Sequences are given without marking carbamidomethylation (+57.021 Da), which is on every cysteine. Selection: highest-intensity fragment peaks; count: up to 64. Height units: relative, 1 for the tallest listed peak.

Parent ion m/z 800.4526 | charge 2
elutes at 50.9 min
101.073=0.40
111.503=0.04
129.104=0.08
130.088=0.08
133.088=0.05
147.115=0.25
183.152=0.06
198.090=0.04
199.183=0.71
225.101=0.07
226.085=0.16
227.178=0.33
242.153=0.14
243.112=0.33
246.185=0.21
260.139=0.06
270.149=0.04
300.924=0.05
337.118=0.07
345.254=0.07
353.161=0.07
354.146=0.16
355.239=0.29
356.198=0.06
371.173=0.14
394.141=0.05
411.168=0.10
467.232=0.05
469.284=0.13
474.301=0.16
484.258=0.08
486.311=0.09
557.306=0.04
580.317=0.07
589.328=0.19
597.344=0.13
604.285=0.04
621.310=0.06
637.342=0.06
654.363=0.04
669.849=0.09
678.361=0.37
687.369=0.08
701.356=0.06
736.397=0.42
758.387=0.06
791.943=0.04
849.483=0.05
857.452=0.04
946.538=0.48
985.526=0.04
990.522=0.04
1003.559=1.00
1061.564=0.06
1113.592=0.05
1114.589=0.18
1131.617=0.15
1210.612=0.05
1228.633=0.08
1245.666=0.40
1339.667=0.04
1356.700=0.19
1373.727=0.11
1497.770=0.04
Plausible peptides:
* IIQNQGPIFDEVVK [99%]
Modified residues: none; Calculated monoisotopic mass: 1598.8668 Da; Mass error: +14.9 ppm; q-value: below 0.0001; Measured neutral mass: 1598.891 Da; Order not shown by the fragments: none
Labelled peaks: y1+ +K (147.115); y2+ +V (246.185); y3+ +V (345.254); y4+ +E (474.301); y5+ +D (589.328); y6+ +F (736.397); y7+ +I (849.483); y8+ +P (946.538); y9+ +G (1003.559); y10+ +Q (1131.617); y11+ +N (1245.666); y12+ +Q (1373.727); y12++ (687.369); b2+ +II (227.178); b3+ +Q (355.239); b4+ +N (469.284); b5+ +Q (597.344); b6+ +G (654.363); y1-H2O+ (129.104); y1-NH3+ (130.088); y10-NH3+ (1114.589); y10-H2O++ (557.306); y11-NH3+ (1228.633); y12-NH3+ (1356.700); y12-H2O++ (678.361); b5-NH3+ (580.317); b6-NH3+ (637.342); a2+ (199.183); parent-NH3++ (791.943); internal IQ (242.153); internal QN (243.112); internal IQN (356.198); internal QNQ (371.173); internal IQNQ (484.258); internal PIFDEV (701.356); imm. Q (101.073)

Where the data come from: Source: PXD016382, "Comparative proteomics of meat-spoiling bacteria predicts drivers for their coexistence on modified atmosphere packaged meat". Experimental condition: material: bacterial cells; medium: meat simulation medium; time: exponential growth phase. Digestion was done with trypsin. Instrument: Q Exactive HF-X; fragmentation: HCD.